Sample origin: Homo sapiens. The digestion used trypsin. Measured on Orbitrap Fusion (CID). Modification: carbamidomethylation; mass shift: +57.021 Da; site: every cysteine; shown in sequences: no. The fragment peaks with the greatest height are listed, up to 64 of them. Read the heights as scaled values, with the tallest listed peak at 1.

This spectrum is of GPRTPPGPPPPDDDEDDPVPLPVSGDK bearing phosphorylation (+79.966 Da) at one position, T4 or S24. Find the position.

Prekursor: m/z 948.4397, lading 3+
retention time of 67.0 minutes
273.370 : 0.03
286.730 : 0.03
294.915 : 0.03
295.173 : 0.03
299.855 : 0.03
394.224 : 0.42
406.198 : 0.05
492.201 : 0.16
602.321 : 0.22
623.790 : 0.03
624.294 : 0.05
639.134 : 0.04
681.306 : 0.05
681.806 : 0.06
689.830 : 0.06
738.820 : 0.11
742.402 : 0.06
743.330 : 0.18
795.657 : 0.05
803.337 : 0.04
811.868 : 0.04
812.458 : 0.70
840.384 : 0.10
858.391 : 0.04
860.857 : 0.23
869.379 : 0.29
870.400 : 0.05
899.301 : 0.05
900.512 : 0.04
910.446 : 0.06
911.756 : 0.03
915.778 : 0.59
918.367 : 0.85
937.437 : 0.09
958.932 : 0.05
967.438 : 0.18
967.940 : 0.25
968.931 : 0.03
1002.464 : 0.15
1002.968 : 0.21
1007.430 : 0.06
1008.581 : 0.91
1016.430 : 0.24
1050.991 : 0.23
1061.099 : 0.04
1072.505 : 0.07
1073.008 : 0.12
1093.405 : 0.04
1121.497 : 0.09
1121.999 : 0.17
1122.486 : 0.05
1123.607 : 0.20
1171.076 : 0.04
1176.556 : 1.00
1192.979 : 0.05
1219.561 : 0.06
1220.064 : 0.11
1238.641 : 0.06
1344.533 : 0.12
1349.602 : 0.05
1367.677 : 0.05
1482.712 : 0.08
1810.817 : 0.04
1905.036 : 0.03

The signal assigned to b(17)++ at 918.367, y(10) at 1008.581 and y(23)++ at 1176.556 is compatible with T4 and not with S24. The peptide is GPRT[+79.9663]PPGPPPPDDDEDDPVPLPVSGDK, with the modification on T4.

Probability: 95%
Other candidates: PGRT[+79.9663]PPGPPPPDDDEDDPVPLPVSGDK (confidence 5%)
Ion assignments (top candidate): [(406.198, "y(4)"), (602.321, "y(6)"), (812.458, "y(8)"), (1008.581, "y(10)"), (1123.607, "y(11)"), (1238.641, "y(12)"), (1367.677, "y(13)"), (1482.712, "y(14)"), (1002.464, "y(19)++"), (1050.991, "y(20)++"), (1176.556, "y(23)++"), (492.201, "b(4)"), (743.330, "b(7)"), (840.384, "b(8)"), (937.437, "b(9)"), (623.790, "b(12)++"), (681.306, "b(13)++"), (738.820, "b(14)++"), (803.337, "b(15)++"), (860.857, "b(16)++"), (918.367, "b(17)++"), (1016.430, "b(19)++"), (1121.497, "b(21)++"), (1219.561, "b(23)++"), (394.224, "b(4)-H3PO4"), (742.402, "b(8)-H3PO4"), (689.830, "b(14)-H3PO4++"), (811.868, "b(16)-H3PO4++"), (869.379, "b(17)-H3PO4++"), (967.438, "b(19)-H3PO4++"), (1007.430, "b(19)-H2O++"), (1072.505, "b(21)-H3PO4++"), (915.778, "parent-H3PO4+++"), (681.806, "b(13)++ isotope"), (967.940, "b(19)-H3PO4++ isotope"), (1002.968, "y(19)++ isotope"), (1073.008, "b(21)-H3PO4++ isotope"), (1121.999, "b(21)++ isotope"), (1220.064, "b(23)++ isotope")]